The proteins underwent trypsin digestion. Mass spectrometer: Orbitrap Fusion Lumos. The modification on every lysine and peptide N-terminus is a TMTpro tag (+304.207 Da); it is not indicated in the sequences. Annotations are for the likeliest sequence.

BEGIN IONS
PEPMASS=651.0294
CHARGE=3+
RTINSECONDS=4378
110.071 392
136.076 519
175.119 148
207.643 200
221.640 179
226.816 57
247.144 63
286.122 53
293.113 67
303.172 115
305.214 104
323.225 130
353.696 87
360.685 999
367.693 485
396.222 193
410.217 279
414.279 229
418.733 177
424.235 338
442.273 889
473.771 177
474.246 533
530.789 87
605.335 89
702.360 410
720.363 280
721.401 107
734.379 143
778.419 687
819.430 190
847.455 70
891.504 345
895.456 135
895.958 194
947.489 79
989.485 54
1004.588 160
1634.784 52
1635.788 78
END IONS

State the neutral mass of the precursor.
In daltons, 1950.066, from (m/z − 1.00728) × 3.

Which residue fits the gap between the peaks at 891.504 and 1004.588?
Gap of 113.084 observed, consistent with residue mass 113.084 for leucine or isoleucine (L/I).

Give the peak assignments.
110.071 → immonium H
136.076 → immonium Y
175.119 → y1
221.640 → b1(2+)
303.172 → b2(2+)
305.214 → tag ion
360.685 → b3(2+)
410.217 → b4(2+)
414.279 → a1
442.273 → b1
474.246 → b5(2+)
530.789 → b6(2+)
605.335 → b2
720.363 → b3
721.401 → y6
778.419 → y7
819.430 → b4
891.504 → y8
947.489 → b5
1004.588 → y9

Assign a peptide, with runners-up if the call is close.
HYDVQLIGGYVLNR (0.99)